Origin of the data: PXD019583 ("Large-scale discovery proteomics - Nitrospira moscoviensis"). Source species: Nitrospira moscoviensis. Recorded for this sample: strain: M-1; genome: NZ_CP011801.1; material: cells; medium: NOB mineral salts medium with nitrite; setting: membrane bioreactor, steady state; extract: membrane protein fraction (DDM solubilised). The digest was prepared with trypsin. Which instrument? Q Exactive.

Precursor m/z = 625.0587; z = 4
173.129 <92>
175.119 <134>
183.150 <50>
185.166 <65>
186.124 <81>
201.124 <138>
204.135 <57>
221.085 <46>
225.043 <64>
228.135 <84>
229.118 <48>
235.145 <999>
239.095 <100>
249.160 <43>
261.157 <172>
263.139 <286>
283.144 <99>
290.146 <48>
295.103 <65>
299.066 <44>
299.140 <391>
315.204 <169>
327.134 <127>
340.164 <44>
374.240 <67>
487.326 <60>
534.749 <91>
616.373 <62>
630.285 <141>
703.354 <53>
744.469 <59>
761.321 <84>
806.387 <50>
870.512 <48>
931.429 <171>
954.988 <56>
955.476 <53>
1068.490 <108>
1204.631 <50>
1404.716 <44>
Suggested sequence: YVYYFGDGKAEGASNMKELLGGK
Est. probability: 90%
Not ruled out: nothing close
Modifications: none | Bonds covered: 10 of 22 | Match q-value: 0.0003 | Protein's organism: Nitrospira moscoviensis | Precursor neutral mass: 2496.206 Da
Peak assignments: y2-H2O 186.12 | y2 204.14 | internal-LGG 228.14 | a2 235.15 | y3 261.16 | b2 263.14 | internal-YY-CO 299.14 | internal-YY 327.13 | y4 374.24 | y5 487.33 | y6 616.37 | y7 744.47 | y19^2 954.99 | y12 1204.63 | y14 1404.72